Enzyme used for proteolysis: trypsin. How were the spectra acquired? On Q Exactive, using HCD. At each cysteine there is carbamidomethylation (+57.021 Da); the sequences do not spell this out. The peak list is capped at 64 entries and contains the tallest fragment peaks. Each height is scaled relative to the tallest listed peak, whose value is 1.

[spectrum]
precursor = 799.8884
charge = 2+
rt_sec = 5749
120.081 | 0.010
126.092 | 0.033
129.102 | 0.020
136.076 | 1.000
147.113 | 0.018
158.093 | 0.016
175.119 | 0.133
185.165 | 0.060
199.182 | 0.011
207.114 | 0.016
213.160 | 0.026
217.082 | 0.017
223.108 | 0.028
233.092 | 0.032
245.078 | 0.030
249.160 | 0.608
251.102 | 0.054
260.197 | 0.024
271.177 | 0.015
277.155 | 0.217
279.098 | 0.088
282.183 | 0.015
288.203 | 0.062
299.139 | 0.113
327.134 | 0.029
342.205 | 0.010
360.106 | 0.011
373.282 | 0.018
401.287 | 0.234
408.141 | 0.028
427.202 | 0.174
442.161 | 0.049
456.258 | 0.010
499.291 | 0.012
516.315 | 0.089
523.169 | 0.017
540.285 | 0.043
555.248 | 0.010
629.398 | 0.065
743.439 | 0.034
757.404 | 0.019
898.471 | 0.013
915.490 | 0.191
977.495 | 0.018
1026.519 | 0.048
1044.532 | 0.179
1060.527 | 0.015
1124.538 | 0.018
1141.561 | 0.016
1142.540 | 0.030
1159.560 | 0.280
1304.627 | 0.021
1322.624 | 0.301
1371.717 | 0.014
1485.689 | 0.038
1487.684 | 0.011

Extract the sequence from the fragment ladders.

A precursor at m/z 799.8884 with charge 2+ means a neutral mass of 1597.762 Da.

y series | from C-terminus | start H2O + H+ (19.018):
y1 175.119: +156.101 = R
y2 288.203: +113.084 = L/I
y3 401.287: +113.084 = L/I
y4 516.315: +115.028 = D
y5 629.398: +113.083 = L/I
y6 743.439: +114.041 = N
y8 915.490: +172.051 = a gap that may be D + G (this step gives no order)
y9 1044.532: +129.042 = E
y10 1159.560: +115.028 = D
y11 1322.624: +163.064 = Y
y12 1485.689: +163.065 = Y
Taking the last y ion from MH+ leaves 113.08 = L/I

b series | from N-terminus | start H+ (1.007):
b2 277.155: +276.148 = a gap that may be L/I + Y (this step gives no order)
b4 555.248: +278.093 = a gap that may be D + Y, or F + M, or M + M(+15.99) (this step gives no order)

Together the steps give LYYDE<172.051>NLDLLR, with each open stretch written as its mass. Leu and Ile weigh the same, so both are written L.

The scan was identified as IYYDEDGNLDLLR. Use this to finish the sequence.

172.051 Da is DG, whose residues add up to 172.048.
Total: 1597.762 Da calculated, 1597.762 Da from the precursor.

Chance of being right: 99%
Fragment assignments: immonium Y 136.076, y1-NH3 158.093, y1 175.119, int(DE-CO) 217.082, int(DE) 245.078, a2 249.160, int(YD-CO) 251.102, y2-NH3 271.177, b2 277.155, int(YD) 279.098, y2 288.203, int(YY-CO) 299.139, int(YY) 327.134, int(LDL) 342.205, int(DED) 360.106, y3 401.287, int(YDE) 408.141, int(YYD) 442.161, y4-NH3 499.291, y4 516.315, int(YDED) 523.169, b4 555.248, y5 629.398, y6 743.439, y8-NH3 898.471, y8 915.490, y9-H2O 1026.519, y9 1044.532, y10-NH3 1142.540, y10 1159.560, y11 1322.624, y12 1485.689